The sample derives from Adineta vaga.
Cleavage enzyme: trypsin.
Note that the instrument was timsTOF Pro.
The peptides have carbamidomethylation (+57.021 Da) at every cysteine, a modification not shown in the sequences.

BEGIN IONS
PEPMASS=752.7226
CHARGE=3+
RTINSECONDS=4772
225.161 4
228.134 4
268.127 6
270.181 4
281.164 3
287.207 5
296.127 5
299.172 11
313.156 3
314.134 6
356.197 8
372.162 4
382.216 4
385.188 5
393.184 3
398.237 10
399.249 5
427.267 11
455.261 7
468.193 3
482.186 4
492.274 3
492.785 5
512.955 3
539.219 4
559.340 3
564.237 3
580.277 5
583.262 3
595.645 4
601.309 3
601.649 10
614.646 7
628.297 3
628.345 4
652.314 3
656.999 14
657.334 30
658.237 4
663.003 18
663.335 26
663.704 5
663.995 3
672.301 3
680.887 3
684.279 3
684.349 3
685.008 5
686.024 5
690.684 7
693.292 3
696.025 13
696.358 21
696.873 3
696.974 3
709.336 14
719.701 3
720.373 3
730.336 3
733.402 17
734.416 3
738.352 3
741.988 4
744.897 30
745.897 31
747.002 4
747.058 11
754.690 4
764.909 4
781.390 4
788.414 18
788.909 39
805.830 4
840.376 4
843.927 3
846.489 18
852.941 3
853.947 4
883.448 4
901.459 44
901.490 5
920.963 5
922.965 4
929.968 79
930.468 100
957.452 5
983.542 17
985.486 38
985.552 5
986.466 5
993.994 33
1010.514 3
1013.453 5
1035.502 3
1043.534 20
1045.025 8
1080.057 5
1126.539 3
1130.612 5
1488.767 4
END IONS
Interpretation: VAVQGPESPNFFHLSNLIMR
How sure: very high
Runners-up: none in contention
Error: -2.7 ppm | Cleavages seen: 13 of 19
Peak annotations: 228.13 = VQ internal, 270.18 = b3, 296.13 = PES-H2O internal, 299.17 = AVQ internal, 314.13 = PES internal, 398.24 = b4, 427.27 = a5, 455.26 = b5, 492.27 = y8(2+), 663.00 = y17(3+), 663.34 = b7-H2O, 672.30 = PESPNF internal, 696.03 = y18(3+), 696.36 = y11(2+), 719.70 = y19(3+), 733.40 = y6, 744.90 = y12(2+), 747.06 = p-NH3(3+), 788.41 = y13(2+), 843.93 = y14-H2O(2+), 846.49 = y7, 852.94 = y14(2+), 901.46 = y15(2+), 920.96 = y16-H2O(2+), 929.97 = y16(2+), 930.47 = y16(2+)+i, 983.54 = y8, 985.49 = y17-NH3(2+), 993.99 = y17(2+), 1043.53 = y18(2+), 1126.54 = b11, 1130.61 = y9, 1488.77 = y12